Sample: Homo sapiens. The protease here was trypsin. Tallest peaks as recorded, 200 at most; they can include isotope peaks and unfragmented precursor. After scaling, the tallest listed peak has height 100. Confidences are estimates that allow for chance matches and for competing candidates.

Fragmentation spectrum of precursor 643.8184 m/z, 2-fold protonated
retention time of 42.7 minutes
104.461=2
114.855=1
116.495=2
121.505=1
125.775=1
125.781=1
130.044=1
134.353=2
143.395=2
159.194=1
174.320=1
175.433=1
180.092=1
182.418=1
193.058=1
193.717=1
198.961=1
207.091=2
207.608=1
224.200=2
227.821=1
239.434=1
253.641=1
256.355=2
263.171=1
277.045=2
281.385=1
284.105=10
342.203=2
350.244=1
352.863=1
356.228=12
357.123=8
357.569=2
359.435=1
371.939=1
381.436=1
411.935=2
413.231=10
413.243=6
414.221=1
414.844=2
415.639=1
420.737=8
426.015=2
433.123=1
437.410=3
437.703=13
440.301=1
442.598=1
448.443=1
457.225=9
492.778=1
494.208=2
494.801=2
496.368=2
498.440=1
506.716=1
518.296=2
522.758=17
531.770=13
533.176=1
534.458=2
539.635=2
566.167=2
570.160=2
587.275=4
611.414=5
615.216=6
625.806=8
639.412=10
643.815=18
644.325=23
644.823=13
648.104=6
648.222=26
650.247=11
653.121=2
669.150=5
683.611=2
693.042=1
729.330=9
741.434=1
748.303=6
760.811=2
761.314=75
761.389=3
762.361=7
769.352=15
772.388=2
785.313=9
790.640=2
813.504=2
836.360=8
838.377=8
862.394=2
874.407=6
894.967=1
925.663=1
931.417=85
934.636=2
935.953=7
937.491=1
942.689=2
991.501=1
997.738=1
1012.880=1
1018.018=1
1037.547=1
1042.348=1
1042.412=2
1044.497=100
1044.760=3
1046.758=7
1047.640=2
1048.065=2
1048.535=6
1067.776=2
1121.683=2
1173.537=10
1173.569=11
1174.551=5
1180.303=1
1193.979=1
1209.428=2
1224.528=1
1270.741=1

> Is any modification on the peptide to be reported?
Yes, it is modified: phosphorylation on Y7.

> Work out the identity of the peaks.
648.222 -> y4 | 761.314 -> y5 | 874.407 -> y6 | 437.703 -> y6++ | 931.417 -> y7 | 1044.497 -> y8 | 522.758 -> y8++ | 1173.537 -> y9 | 587.275 -> y9++ | 413.243 -> b4 | 639.412 -> b6 | 611.414 -> a6 | 643.815 -> parent++ | 357.123 -> int(LY[+79.9663]) | 1174.551 -> y9 13C

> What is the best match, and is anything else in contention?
{"IELGLLY[+79.9663]EEK": "firm"}

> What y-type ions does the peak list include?
y4, y5, y6, y7, y8 and y9.

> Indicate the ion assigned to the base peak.
Peak at m/z 1044.497, assigned y8: the last 8 residues (LGLLYEEK), charge 1+.